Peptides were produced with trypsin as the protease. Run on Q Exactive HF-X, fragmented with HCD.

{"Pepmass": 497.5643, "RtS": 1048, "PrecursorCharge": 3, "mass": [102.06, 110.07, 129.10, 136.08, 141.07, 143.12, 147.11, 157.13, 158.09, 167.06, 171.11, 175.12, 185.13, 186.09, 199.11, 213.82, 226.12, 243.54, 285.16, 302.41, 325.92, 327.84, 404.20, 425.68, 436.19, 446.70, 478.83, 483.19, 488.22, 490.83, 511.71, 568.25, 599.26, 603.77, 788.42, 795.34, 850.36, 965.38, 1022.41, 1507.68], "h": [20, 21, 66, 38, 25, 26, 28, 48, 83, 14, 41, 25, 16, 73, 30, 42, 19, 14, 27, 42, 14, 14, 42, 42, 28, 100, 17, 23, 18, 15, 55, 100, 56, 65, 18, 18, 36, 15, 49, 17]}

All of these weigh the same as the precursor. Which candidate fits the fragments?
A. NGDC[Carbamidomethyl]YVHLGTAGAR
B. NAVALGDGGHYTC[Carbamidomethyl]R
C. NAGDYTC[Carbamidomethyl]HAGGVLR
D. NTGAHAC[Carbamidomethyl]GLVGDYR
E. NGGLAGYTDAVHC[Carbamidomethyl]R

B, which is NAVALGDGGHYTC[Carbamidomethyl]R. Match counts for b and y ions: 1 for A, 13 for B, 2 for C, 1 for D and 1 for E.

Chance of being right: 99%
Fragment annotation: 568.25 y10^2; 158.09 a2; 186.09 b2; 603.77 y11^2; 599.26 y4; 511.71 y9^2; 1022.41 y9; 157.13 internal-AL-28; 425.68 y7^2; 171.11 internal-AV; 136.08 Y immonium; 850.36 y7; 436.19 y3; 285.16 b3; 143.12 internal-AV-28; 175.12 y1; 483.19 y8^2; 110.07 H immonium; 185.13 internal-AL; 965.38 y8